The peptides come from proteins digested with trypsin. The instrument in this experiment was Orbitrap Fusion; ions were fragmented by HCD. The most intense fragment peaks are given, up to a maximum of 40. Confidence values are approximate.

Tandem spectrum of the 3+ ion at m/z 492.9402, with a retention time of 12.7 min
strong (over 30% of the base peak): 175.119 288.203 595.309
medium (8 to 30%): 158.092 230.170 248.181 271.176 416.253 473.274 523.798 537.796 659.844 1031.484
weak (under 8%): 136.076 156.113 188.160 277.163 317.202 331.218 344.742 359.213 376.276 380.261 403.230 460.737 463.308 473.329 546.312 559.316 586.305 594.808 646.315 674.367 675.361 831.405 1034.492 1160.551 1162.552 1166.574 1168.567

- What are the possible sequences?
  #1 (tmt)-EK(tmt)DNEDLR (almost certain)

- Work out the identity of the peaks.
  m/z 158.092: y1-17
m/z 175.119: y1
m/z 230.170: cleaved tag
m/z 271.176: y2-17
m/z 288.203: y2
m/z 331.218: a1
m/z 359.213: b1
m/z 403.230: y3
m/z 416.253: b3^2
m/z 473.274: b4^2
m/z 537.796: b5^2
m/z 586.305: b6-18^2
m/z 595.309: b6^2
m/z 646.315: y5

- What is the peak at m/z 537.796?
  The signal at m/z 537.796 is annotated b5^2: the first 5 residues (EKDNE), charge 2+.

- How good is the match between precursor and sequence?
  That is an error of +0.1 ppm, since the calculated m/z is 492.9401.